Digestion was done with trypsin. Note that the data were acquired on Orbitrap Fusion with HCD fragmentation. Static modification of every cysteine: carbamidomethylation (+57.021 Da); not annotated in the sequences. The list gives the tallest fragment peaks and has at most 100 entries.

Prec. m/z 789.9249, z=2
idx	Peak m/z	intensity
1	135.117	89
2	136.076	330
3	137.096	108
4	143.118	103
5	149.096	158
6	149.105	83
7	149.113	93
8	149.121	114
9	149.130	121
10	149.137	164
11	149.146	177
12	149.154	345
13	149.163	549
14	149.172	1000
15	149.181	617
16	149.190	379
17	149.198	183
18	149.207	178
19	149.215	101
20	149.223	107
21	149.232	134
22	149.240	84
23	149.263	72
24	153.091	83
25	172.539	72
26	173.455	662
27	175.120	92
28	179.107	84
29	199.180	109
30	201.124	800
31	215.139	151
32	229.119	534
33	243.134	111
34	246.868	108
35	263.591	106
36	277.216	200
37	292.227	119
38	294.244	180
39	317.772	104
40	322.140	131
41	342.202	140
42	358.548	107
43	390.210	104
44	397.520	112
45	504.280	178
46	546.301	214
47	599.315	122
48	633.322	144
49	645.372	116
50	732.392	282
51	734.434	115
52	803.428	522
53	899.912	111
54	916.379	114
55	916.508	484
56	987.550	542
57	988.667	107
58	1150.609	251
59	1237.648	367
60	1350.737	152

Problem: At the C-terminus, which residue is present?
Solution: Arginine [R].

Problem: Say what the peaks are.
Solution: 175.120 y1 +R, 504.280 y4 +ELS, 633.322 y5 +E, 732.392 y6 +V, 803.428 y7 +A, 916.508 y8 +I, 987.550 y9 +A, 1150.609 y10 +Y, 1237.648 y11 +S, 1350.737 y12 +L, 229.119 b2 +DI, 342.202 b3 +L, 201.124 a2, 322.140 int(SYA), 136.076 imm. Y

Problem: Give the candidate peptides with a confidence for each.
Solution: DILSYAIAVEELSR (prob. 0.99)

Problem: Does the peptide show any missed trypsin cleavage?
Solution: No.

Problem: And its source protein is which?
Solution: Rubredoxin (bcd, D5RDA0), residues 65 to 78.